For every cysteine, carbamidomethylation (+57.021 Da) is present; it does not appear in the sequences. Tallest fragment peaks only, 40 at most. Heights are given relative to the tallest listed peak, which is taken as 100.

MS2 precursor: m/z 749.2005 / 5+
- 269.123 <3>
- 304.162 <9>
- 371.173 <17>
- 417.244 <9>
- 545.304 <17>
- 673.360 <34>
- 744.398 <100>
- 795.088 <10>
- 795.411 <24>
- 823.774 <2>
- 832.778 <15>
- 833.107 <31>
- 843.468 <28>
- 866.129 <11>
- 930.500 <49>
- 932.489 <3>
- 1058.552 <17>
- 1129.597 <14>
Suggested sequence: QMGVPVHINIEEIRKPELDAMLVAQSVAQQLER (prob. 0.90)
PTMs: none; Chemical formula: C162H273N47O50S2; Precursor error: -1.2 ppm; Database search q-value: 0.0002; Protein match: Small ribosomal subunit protein uS3 (rpsC, Q88QM9); Position in protein: 94-126; Organism: Pseudomonas putida; Stretches of unproven order: Q1-V23, E32-R33
Annotated peaks: 304.162 = y(2), 417.244 = y(3), 545.304 = y(4), 673.360 = y(5), 744.398 = y(6), 843.468 = y(7), 930.500 = y(8), 1058.552 = y(9), 1129.597 = y(10)

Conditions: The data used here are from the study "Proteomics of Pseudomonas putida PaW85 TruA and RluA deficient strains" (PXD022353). Sample origin: Pseudomonas putida KT2440. Sample conditions: strain: PaW85 (KT2440 isogenic); material: whole cells; genotype: wild type; medium: M9 glucose + casamino acids; time: mid-log phase. Proteins were digested with trypsin. The data come from LTQ Orbitrap XL.